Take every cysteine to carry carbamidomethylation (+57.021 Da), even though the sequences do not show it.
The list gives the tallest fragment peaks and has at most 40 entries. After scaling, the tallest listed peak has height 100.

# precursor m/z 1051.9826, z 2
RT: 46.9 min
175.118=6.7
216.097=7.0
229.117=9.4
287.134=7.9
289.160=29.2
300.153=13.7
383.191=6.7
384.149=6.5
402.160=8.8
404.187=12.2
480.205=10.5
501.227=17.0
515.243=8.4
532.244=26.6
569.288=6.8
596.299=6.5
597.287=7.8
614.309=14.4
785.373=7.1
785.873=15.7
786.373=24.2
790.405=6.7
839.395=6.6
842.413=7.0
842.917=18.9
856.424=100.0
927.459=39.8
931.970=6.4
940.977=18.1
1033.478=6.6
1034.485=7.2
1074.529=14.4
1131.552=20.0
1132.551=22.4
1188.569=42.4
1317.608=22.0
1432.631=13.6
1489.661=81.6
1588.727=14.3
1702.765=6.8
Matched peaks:
ion	m/z
y1 +R	175.118
y2 +N	289.160
y3 +D	404.187
y4 +Q	532.244
y7 +PNI	856.424
y8 +A	927.459
y9 +F	1074.529
y10 +G	1131.552
y11 +G	1188.569
y12 +E	1317.608
y13 +D	1432.631
y14 +G	1489.661
y15 +V	1588.727
y16 +N	1702.765
b2 +ID	229.117
b3 +A	300.153
b5 +TN	515.243
b6 +V	614.309
y7-NH3	839.395
b4-H2O	383.191
b6-H2O	596.299
b6-NH3	597.287
TN internal	216.097
ATN internal	287.134
DATN internal	402.160
y10 M+1	1132.551
Proposed peptides:
* IDATNVGDEGGFAPNIQDNR (near certain)
Modifications: none
Theoretical neutral mass: 2101.9665 Da
Share of listed intensity explained: 78%
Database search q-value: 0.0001
Protein: Enolase (LOC116297526, A0A6P8I1G4)
Location: 248-267
Neutral mass: 2101.951 Da
Order not fixed by the main ion series: I1-D2, P14-I16

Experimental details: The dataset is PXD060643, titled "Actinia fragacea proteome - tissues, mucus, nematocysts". Sample species: Actinia fragacea. Sample conditions: extract: SDT buffer protein extract, trypsin digest. Digestion protease: trypsin. Acquisition: HCD on Q Exactive HF.